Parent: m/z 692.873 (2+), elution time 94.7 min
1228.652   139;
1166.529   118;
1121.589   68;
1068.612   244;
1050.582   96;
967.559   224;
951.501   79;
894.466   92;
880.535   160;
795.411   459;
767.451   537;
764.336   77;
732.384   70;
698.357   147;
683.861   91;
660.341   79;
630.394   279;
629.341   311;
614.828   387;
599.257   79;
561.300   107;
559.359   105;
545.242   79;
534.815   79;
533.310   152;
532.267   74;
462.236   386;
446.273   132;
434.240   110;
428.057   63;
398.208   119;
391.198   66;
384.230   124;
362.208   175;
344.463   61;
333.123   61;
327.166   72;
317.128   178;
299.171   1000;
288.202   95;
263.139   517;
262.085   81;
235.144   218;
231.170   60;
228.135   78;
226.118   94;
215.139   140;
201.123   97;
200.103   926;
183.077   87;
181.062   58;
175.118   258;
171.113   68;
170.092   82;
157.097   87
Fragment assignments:
b2	157.097
y1	175.118
y2	288.202
b3	317.128
y7^2	384.230
y4	446.273
y10^2	534.815
y5	559.359
y11^2	614.828
y6	630.394
precursor-H2O^2	683.861
y7	767.451
y8	880.535
y9	967.559
y10	1068.612
y11	1228.652
Proposed peptide: GVC[Carbamidomethyl]TSIHALASLR - 99%
Calculated monoisotopic mass: 1383.7293 Da; Share of listed intensity explained: 32%; Protein's organism: Aquifex aeolicus; Neutral mass: 1383.731 Da

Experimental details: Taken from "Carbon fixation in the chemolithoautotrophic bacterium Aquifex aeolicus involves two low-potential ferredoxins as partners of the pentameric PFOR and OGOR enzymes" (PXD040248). Species of origin: Aquifex aeolicus. Conditions of this sample: strain: VF5; material: cells; medium: SME mineral medium with thiosulfate under H2/CO2; time: late exponential phase; extract: total protein extract (5% SDS), S-Trap digestion. The peptides result from digestion with trypsin. Spectra from Q Exactive, fragmentation method HCD.